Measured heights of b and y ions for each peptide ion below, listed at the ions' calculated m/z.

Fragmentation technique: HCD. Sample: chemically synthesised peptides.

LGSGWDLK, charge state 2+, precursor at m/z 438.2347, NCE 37
147.113	49	y1
171.113	39	b2
258.145	3	b3
260.197	100	y2
375.224	46	y3
561.303	13	y4
616.273	9	b6
618.325	21	y5
705.357	23	y6
762.378	63	y7

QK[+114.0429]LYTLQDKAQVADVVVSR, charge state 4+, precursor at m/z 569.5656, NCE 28
175.119	6	y1
230.648	9	y4++
262.151	18	y2
280.182	3	y5++
361.219	90	y3
371.204	5	b2
374.703	2	b5++
431.245	5	b6++
460.288	100	y4
484.288	6	b3
559.356	29	y5
643.857	13	y12++
647.351	6	b4
652.354	8	b10++
674.383	79	y6
707.886	39	y13++
716.383	43	b11++
745.420	23	y7
748.399	20	b5
764.428	8	y14++
765.917	25	b12++
801.436	9	b13++
814.952	3	y15++
844.489	12	y8
858.949	45	b14++
861.483	7	b6
908.484	13	b15++
989.541	3	b7
1043.584	4	y10

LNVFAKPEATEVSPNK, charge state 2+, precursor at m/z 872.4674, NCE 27
147.113	4	y1
228.134	20	b2
327.203	26	b3
358.208	33	y3
445.241	19	y4
474.271	12	b4
544.309	6	y5
545.308	17	b5
600.317	10	y11++
600.817	3	b11++
673.403	7	b6
709.370	17	y13++
758.904	16	y14++
899.499	13	b8
1071.532	100	y10
1199.627	20	y11
1200.626	17	b11
1270.664	20	y12
1299.694	9	b12
1386.726	14	b13
1417.732	11	y13

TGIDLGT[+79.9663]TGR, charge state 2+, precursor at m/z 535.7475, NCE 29
159.076	25	b2
175.119	11	y1
232.140	23	y2
272.160	20	b3
342.657	7	y6++
387.187	53	b4
456.713	6	y8++
500.271	8	b5
571.224	93	y5
684.308	47	y6
799.335	100	y7
912.419	7	y8
969.440	10	y9

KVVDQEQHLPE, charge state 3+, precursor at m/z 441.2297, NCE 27
148.060	30	y1
228.171	8	b2
245.113	64	y2
285.666	2	b5++
327.239	16	b3
350.187	1	b6++
358.197	4	y3
414.217	19	b7++
442.266	24	b4
482.746	100	b8++
495.256	5	y4
539.288	55	b9++
570.325	13	b5
587.814	9	b10++
623.315	7	y5
699.367	4	b6
752.357	5	y6
827.426	11	b7
964.485	7	b8

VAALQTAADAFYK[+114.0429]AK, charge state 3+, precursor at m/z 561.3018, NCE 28
147.113	8	y1
171.113	47	b2
218.150	17	y2
242.150	35	b3
312.179	9	y4++
355.234	7	b4
385.713	13	y5++
460.288	44	y3
478.745	3	y7++
483.293	11	b5
514.264	5	y8++
549.783	2	y9++
584.340	13	b6
600.306	9	y10++
623.351	100	y4
664.336	12	y11++
720.878	12	y12++
726.414	5	b8
756.396	21	y13++
770.420	65	y5
791.915	16	y14++
841.457	54	y6
912.479	14	b10
956.484	45	y7
1027.521	45	y8
1059.547	2	b11
1098.558	19	y9
1199.605	22	y10
1327.664	2	y11

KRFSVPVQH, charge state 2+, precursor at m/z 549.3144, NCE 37
156.077	100	y1
284.135	4	y2
285.203	3	b2
358.216	7	b6++
383.204	1	y3
407.750	3	b7++
471.780	2	b8++
480.257	4	y4
519.304	4	b4
618.372	18	b5
715.425	3	b6
814.493	23	b7
942.552	26	b8